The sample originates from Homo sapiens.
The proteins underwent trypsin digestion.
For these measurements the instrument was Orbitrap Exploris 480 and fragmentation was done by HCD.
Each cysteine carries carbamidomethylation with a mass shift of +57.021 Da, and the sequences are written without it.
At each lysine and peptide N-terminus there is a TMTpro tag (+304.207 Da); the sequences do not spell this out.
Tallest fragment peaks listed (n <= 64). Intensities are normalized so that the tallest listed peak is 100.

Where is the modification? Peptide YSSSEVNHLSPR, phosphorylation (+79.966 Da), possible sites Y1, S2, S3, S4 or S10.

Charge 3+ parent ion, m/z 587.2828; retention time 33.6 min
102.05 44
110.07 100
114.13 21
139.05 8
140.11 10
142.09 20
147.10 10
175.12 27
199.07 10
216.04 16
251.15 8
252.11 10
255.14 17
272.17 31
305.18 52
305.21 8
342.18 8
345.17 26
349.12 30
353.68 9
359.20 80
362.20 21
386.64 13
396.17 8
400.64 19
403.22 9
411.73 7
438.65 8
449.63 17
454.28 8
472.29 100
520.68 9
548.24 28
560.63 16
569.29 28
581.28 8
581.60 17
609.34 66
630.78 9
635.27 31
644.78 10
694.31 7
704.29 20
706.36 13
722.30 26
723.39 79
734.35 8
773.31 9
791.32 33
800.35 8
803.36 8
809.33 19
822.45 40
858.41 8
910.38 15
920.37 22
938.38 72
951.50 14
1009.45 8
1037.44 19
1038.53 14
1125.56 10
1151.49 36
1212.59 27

The site is Y1, that is, Y(+79.97)SSSEVNHLSPR. There is a fit between b1 at 548.24 and y11 at 1212.59 and Y1, and none between b1 at 548.24 and y11 at 1212.59 and S2. Y1, not S3, is consistent with b1 at 548.24, b2 at 635.27 and y11 at 1212.59. Fits Y1, not S4: b1 at 548.24, b2 at 635.27 and y11 at 1212.59.

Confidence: 0.99
Explained peaks: E immonium 102.05, H immonium 110.07, y1 175.12, Y(ph) immonium 216.04, int. HL 251.15, int. NH 252.11, y2-NH3 255.14, y2 272.17, y5++ 305.18, intact tag 305.21, y3-NH3 342.18, y6-NH3++ 353.68, y3 359.20, y6++ 362.20, y7-NH3++ 403.22, y7++ 411.73, y4-H2O 454.28, y4 472.29, b1 548.24, precursor-H2O+++ 581.28, precursor-NH3+++ 581.60, y5 609.34, b2 635.27, b8++ 644.78, a3 694.31, b3-H2O 704.29, y6-NH3 706.36, b3 722.30, y6 723.39, b4-H2O 791.32, b4 809.33, y7 822.45, a5 910.38, b5-H2O 920.37, b5 938.38, y8 951.50, a6 1009.45, b6 1037.44, y9 1038.53, y10 1125.56, b7 1151.49, y11 1212.59